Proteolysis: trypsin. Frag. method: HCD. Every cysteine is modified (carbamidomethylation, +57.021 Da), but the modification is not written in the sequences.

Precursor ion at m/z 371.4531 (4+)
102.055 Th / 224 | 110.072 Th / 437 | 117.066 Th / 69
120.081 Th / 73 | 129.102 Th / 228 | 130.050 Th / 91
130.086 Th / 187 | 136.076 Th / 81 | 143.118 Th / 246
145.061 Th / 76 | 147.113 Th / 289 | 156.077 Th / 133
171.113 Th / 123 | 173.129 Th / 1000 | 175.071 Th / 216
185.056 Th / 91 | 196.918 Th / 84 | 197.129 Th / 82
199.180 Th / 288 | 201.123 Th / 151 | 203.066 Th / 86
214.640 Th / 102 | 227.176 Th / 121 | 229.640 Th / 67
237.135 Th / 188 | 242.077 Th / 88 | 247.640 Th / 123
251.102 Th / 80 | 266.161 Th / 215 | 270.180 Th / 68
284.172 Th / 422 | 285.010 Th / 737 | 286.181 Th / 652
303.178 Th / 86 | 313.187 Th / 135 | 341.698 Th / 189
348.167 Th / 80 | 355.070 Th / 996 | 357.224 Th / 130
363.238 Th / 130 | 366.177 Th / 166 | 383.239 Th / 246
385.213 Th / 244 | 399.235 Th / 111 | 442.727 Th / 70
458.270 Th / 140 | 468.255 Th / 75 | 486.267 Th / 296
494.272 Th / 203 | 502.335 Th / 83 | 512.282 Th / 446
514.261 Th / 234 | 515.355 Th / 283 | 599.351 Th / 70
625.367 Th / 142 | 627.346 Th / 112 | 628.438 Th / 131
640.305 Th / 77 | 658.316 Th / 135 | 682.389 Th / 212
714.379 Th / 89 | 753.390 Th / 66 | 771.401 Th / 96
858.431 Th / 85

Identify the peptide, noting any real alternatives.
SLRELDSGLEVHK
Match confidence: 99%

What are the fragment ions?
102.06 immonium E, 110.07 immonium H, 117.07 internal SG-CO, 129.10 y1-H2O, 130.09 y1-NH3, 143.12 internal GL-CO, 145.06 internal SG, 147.11 y1, 171.11 internal GL, 173.13 a2, 175.07 internal DS-CO, 185.06 internal DS-H2O, 201.12 b2, 203.07 internal DS, 237.14 internal VH, 247.64 y4-H2O++, 266.16 y2-H2O, 284.17 y2, 313.19 y5++, 341.70 y6++, 348.17 internal EVH-H2O, 357.22 b3, 366.18 internal EVH, 383.24 y3, 385.21 y7++, 399.24 internal LRE, 442.73 y8++, 458.27 a4, 468.26 b4-H2O, 486.27 b4, 494.27 y4-H2O, 512.28 y4, 514.26 internal RELD, 599.35 b5, 625.37 y5, 682.39 y6, 714.38 b6, 858.43 b8